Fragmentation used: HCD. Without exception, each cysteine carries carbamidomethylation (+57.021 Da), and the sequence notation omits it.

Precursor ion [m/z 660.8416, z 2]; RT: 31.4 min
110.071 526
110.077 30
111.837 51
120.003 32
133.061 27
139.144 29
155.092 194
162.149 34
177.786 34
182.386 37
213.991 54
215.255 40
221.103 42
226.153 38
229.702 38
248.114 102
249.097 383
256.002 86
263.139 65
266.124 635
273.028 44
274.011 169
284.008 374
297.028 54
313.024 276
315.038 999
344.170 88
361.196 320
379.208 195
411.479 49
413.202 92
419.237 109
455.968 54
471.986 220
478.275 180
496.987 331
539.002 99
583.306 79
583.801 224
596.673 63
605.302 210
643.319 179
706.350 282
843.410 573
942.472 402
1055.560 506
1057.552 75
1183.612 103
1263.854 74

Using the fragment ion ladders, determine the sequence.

For the precursor at m/z 660.8416 in charge state 2+, the neutral mass is 1319.669 Da.

y-ion ladder, read starting at the C-terminus, from H2O plus a proton (19.018):
y2 263.139: +244.121 = a gap that fits F + P, or L/I + M (order open)
y3 419.237: +156.098 = R
y(n) 605.302: +186.065 = a gap that fits W, or A + D, or E + G (order open)
y(n) 706.350: +101.048 = T
y(n) 843.410: +137.060 = H
y(n) 942.472: +99.062 = V
y(n) 1055.560: +113.088 = L/I
y(n) 1183.612: +128.052 = Q
MH+ - last y ion: 137.06 = H

b ions, from the N-terminus, starting at a proton (1.007):
b2 266.124: +265.117 = a gap that fits H + Q (order open)
b3 379.208: +113.084 = L/I
b4 478.275: +99.067 = V

Combined: HQLVHT(186.065 Da)R(244.121 Da). These steps give only the mass of each gap. L stands for leucine or isoleucine, which have the same mass.

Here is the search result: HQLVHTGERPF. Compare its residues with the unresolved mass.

GE weighs 186.064, for the gap of 186.065.
PF weighs 244.121, for the gap of 244.121.
Calculated mass 1319.673 Da; observed 1319.669 Da.

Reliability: almost certain, 99%
Peaks accounted for: 110.071 Imm-H; 248.114 b2-18; 249.097 b2-17; 263.139 y2; 266.124 b2; 361.196 b3-18; 379.208 b3; 413.202 y7-18^2+; 419.237 y3; 478.275 b4; 583.306 y10-18^2+; 583.801 y10-17^2+; 605.302 y5; 706.350 y6; 843.410 y7; 942.472 y8; 1055.560 y9; 1183.612 y10